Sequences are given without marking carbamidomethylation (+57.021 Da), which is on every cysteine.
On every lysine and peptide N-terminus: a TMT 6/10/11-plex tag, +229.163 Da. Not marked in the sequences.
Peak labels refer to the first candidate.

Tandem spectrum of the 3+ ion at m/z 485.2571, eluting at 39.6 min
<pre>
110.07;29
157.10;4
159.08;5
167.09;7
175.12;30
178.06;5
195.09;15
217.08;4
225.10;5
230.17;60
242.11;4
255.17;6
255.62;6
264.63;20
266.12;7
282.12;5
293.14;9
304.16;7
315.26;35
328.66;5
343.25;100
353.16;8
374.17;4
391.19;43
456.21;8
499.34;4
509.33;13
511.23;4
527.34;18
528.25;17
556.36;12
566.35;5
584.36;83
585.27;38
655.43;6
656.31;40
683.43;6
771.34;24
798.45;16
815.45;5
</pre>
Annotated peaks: y_1+ +R (175.12), y_2+ +E (304.16), y_3+ +S (391.19), y_4+ +H (528.25), y_4++ (264.63), y_5+ +G (585.27), y_5++ (293.14), y_6+ +A (656.31), y_6++ (328.66), y_7+ +D (771.34), b_1+ +I (343.25), b_3+ +PS (527.34), b_4+ +G (584.36), b_5+ +V (683.43), b_6+ +D (798.45), y_3-NH3+ (374.17), y_4-NH3+ (511.23), y_4-H2O++ (255.62), b_3-H2O+ (509.33), b_4-H2O+ (566.35), a_1+ (315.26), a_3+ (499.34), a_4+ (556.36), a_5+ (655.43), internal GV (157.10), internal GH-CO (167.09), internal GH (195.09), internal SE (217.08), internal HS (225.10), internal PSG (242.11), internal AGH (266.12), internal GHS (282.12), internal AGHS (353.16), internal PSGVD (456.21), imm(H) (110.07), whole tag (230.17)
Peptide: IPSGVDAGHSER, confident
Modifications: only the fixed ones
Chemical formula: C58[13C]4H101N18[15N]O21
Theoretical neutral mass: 1452.7524 Da
Mass error: -2.0 ppm
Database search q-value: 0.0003
Protein match: Alpha-crystallin A chain (CRYAA, P02470)
Position in protein: 146-157
Organism: Bos taurus
Neutral mass: 1452.749 Da
Order not shown by the fragments: P2-S3

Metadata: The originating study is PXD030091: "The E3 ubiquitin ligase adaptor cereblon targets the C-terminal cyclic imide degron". Species in the dataset: Homo sapiens and Bos taurus. The sample: material: eye lens; extract: tryptic peptides, high-pH reversed-phase fraction; fraction: 4. Digested with trypsin. Fragment spectra were generated by HCD and measured on Orbitrap Fusion Lumos.